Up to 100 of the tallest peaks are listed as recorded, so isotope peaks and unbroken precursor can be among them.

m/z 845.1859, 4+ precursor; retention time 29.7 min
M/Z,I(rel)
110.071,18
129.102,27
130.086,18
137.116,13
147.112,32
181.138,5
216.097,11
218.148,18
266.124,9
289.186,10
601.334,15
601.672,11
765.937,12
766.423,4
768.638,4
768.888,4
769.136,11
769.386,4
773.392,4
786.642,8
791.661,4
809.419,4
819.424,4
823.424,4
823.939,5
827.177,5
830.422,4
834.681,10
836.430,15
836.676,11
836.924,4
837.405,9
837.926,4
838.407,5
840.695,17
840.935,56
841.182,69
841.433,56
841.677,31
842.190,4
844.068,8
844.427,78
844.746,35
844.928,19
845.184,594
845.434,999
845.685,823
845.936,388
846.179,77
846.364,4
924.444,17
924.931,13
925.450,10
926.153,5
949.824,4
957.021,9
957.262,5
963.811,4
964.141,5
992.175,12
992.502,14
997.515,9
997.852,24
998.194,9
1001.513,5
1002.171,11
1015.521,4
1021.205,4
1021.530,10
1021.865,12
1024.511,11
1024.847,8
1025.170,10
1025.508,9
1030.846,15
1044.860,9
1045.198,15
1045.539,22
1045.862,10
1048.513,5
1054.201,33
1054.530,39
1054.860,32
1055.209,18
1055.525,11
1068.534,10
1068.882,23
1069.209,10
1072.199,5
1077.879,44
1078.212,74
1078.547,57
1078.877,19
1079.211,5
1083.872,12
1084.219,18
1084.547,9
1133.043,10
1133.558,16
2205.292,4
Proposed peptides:
#1 SGATAGAAGGRGKGAYQDRDKPAQIRFSNISAAK 90%
Mods: none
Calculated monoisotopic mass: 3376.7348 Da
Precursor error: -6.0 ppm
Intensity explained: 82%
Stretches of unproven order: S1-A3, G6-D18, R19-D20, K21-N29
Identified fragments: y1-18 129.102 | y1-17 130.086 | y1 147.112 | b3 216.097 | y2 218.148 | y3 289.186 | y16^3+ 601.334 | y16^3+ isotope 601.672 | y14^2+ 765.937 | y8-18 819.424 | p-18^4+ 840.695 | p-17^4+ 840.935 | p-17^4+ isotope 841.182 | p-17^4+ 2nd isotope 841.433 | p-17^4+ 3rd isotope 841.677 | p^4+ 845.184 | p^4+ isotope 845.434 | p^4+ 2nd isotope 845.685 | p^4+ 3rd isotope 845.936 | b20^2+ 924.444 | b29^3+ 963.811 | b29^3+ isotope 964.141 | y29^3+ 997.515 | y29^3+ isotope 997.852 | y29^3+ 2nd isotope 998.194 | b30^3+ 1001.513 | y30^3+ 1021.205 | b32^3+ 1054.201 | b32^3+ isotope 1054.530 | b32^3+ 2nd isotope 1054.860 | b33^3+ 1077.879 | b33^3+ isotope 1078.212 | b33^3+ 2nd isotope 1078.547 | b33^3+ 3rd isotope 1078.877

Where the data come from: Species of origin: Homo sapiens. Sample conditions: material: cell lysate; method: SILAC, Q Exactive; silac pair: MCF-10A vs MCF-7. For digestion, trypsin was used. Fragmentation technique: HCD.